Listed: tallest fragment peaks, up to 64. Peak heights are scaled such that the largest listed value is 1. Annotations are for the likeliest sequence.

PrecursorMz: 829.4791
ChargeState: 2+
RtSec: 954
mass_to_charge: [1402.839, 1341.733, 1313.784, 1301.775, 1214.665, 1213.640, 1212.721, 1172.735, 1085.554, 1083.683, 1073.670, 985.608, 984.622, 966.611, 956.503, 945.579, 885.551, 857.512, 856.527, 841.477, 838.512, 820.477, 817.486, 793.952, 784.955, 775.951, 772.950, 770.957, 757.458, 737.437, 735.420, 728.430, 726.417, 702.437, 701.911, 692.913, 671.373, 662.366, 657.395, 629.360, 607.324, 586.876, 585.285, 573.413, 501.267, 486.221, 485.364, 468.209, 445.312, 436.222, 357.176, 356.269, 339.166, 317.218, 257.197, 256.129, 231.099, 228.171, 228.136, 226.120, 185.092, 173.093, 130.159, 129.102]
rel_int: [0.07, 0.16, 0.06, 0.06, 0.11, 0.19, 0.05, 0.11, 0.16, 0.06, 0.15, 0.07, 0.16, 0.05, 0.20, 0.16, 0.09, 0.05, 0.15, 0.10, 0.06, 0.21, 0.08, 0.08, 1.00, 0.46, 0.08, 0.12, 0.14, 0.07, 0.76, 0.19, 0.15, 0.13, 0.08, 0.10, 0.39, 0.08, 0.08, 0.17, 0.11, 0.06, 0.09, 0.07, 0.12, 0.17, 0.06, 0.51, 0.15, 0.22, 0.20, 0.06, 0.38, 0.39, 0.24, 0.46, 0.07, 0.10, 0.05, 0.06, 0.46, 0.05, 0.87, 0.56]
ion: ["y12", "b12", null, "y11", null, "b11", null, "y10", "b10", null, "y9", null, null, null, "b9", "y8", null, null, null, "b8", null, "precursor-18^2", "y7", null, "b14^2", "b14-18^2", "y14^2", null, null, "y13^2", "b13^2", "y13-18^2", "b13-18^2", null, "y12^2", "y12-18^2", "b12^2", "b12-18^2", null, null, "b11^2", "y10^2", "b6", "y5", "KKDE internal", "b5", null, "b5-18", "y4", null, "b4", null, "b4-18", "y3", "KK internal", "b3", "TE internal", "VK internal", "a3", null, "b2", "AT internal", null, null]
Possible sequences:
* (ac)-AAATEVKKDEKKKVA: very strong, 99%
Modifications: acetylation on the N-terminus
Calculated monoisotopic mass: 1656.9410 Da
Mass error: +1.6 ppm
Bond coverage: 14 of 14
Measured neutral mass: 1656.944 Da
Order not fixed by the main ion series: none

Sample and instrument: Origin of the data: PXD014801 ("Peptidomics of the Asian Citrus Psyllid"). The sample material stems from Diaphorina citri. Protease treatment was omitted before the peptides were measured. Spectrometer: Orbitrap Fusion Lumos.